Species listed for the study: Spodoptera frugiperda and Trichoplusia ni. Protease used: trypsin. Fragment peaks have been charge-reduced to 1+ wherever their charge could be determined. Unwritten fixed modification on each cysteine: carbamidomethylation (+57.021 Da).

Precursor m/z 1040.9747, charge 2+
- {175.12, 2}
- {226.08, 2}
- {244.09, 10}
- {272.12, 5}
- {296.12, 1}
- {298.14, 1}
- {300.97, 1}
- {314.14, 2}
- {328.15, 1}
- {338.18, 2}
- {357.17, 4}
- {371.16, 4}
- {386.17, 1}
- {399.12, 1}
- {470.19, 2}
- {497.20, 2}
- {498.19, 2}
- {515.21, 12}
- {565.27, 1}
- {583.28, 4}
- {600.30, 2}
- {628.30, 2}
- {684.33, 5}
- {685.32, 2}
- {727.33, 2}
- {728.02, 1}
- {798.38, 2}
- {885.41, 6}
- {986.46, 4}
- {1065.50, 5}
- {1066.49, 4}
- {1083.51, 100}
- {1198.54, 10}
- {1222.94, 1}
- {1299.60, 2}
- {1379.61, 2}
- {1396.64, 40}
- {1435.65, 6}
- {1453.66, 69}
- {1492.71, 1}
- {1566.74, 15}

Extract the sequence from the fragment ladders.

The precursor m/z of 1040.9747 at charge 2+ translates to a neutral mass of 2079.935 Da.

y series, read from the C-terminus, starting from water plus a proton (19.018):
y1 175.12: +156.10 = R
y2 338.18: +163.06 = Y
y? 583.28: +245.10 = possibly M + N (order not shown)
y? 684.33: +101.05 = T
y? 798.38: +114.05 = N
y? 885.41: +87.03 = S
y? 986.46: +101.05 = T
y? 1083.51: +97.05 = P
y? 1198.54: +115.03 = D
y? 1299.60: +101.06 = T
y? 1396.64: +97.04 = P
y? 1453.66: +57.02 = G
y? 1566.74: +113.08 = L/I
From the end of the y ladder to the whole peptide (MH+): 514.20 = a stretch that the mass alone does not identify

Stepping through the b ions from the N-terminus, beginning from a proton (1.007):
b? 272.12: +271.11 = possibly D + R (order not shown)
b? 386.17: +114.05 = N
b? 515.21: +129.04 = E
b? 628.30: +113.09 = L/I
b? 685.32: +57.02 = G

These steps get as far as (271.11 Da)NELGPTDPTSNT(245.10 Da)YR, leaving the gaps open. Any L could be I.

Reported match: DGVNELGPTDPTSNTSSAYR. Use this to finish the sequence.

271.11: DGV, 271.117 by calculation
245.10: SSA, 245.101 by calculation
Calculated mass 2079.935 Da; observed 2079.935 Da.

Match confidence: 0.99
Identified fragments: y1 175.12, internal NE-H2O 226.08, internal NE 244.09, b3 272.12, internal PTD 314.14, y2 338.18, internal GPTD 371.16, b4 386.17, b5-H2O 497.20, b5-NH3 498.19, b5 515.21, y5-H2O 565.27, y5 583.28, a6 600.30, b6 628.30, y6 684.33, b7 685.32, y14++ 727.33, y7 798.38, y8 885.41, y9 986.46, y10-H2O 1065.50, y10-NH3 1066.49, y10 1083.51, y11 1198.54, y12 1299.60, b14-H2O 1379.61, y13 1396.64, y14-H2O 1435.65, y14 1453.66, y15 1566.74